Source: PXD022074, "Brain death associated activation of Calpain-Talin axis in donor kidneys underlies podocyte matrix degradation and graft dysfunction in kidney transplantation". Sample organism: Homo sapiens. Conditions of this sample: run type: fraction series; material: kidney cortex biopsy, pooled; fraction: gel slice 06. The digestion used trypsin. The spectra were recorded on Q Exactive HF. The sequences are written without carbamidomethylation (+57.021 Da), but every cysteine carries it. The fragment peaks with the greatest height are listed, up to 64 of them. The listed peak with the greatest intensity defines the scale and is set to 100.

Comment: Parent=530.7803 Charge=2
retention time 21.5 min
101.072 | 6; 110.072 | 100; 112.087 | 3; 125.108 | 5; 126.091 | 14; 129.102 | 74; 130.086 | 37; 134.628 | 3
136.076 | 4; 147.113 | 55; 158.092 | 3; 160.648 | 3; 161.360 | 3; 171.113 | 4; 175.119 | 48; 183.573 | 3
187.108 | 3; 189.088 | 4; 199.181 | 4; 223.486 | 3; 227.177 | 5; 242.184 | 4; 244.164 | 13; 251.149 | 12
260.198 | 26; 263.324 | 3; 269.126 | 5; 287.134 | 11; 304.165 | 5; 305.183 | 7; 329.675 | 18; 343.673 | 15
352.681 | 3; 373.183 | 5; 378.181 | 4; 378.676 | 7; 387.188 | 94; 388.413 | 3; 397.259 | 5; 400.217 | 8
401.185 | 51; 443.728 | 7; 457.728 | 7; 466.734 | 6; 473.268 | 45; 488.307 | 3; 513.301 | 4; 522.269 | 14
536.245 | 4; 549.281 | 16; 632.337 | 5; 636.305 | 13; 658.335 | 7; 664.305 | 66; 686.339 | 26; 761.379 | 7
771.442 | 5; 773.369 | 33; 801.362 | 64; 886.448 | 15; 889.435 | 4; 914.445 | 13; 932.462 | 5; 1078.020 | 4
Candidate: DTRYQHLK
ID confidence: 98%
Modifications: none
Theoretical neutral mass: 1059.5461 Da
Mass error: -0.1 ppm
Backbone bonds with an ion: 6 of 7
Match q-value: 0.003
Measured neutral mass: 1059.546 Da
Peak assignments:
ion	m/z
immonium Q	101.072
immonium H	110.072
immonium R-NH3	112.087
y1-H2O	129.102
y1-NH3	130.086
immonium Y	136.076
y1	147.113
a2	189.088
y2-H2O	242.184
int. HL	251.149
y2	260.198
b3	373.183
y3	397.259
b6++	401.185
b7++	457.728
y7++	473.268
parent-NH3++	522.269
b4	536.245
int. TRYQ	549.281
a5	636.305
b5	664.305
a6	773.369
b6	801.362
a7	886.448
b7	914.445